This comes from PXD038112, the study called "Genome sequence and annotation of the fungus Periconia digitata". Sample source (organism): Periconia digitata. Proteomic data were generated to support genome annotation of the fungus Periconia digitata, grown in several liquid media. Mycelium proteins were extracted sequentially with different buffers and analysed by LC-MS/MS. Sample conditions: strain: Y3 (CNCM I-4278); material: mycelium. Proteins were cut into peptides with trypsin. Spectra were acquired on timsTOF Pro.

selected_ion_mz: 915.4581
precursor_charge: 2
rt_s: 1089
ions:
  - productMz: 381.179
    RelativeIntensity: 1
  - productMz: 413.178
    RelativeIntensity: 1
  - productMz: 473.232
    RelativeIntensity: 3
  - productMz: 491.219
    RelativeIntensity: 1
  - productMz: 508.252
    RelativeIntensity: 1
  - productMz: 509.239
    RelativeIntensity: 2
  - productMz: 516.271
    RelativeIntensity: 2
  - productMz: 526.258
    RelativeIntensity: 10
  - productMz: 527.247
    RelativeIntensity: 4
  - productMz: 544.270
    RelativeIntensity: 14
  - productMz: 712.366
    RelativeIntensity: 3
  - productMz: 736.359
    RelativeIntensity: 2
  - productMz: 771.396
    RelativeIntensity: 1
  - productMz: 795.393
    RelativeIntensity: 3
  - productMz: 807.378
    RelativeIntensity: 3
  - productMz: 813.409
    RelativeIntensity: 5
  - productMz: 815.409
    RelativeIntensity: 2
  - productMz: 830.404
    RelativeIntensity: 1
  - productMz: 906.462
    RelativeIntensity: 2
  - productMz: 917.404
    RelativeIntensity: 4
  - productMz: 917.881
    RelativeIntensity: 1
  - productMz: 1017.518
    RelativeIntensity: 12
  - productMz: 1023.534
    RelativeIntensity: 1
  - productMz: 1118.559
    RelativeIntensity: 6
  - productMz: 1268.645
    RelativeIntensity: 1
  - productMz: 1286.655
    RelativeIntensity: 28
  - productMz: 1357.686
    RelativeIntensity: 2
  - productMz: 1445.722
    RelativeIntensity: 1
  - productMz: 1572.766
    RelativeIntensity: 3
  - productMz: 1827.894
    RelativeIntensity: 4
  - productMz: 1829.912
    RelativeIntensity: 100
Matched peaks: b5 473.232 | a6 516.271 | b6-H2O 526.258 | b6-NH3 527.247 | b6 544.270 | b8 712.366 | y8 736.359 | b9-H2O 795.393 | y9 807.378 | b9 813.409 | y18²⁺ 830.404 | parent-H2O²⁺ 906.462 | y11 1017.518 | b11 1023.534 | y12 1118.559 | y14-H2O 1268.645 | y14 1286.655 | y15 1357.686 | y17 1572.766 | parent 1829.912
What it could be: {"GLSQSAPATPIASTGSEGAK": "very likely"}
PTMs: none; Molecular formula: C76H128N22O30; Error: -8.2 ppm; Share of listed intensity explained: 91%; Cleavages seen: 8 of 19; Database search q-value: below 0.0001; Order taken from the database: G1-L2, Q4-S5, P7-A8, P10-I11, S13-K20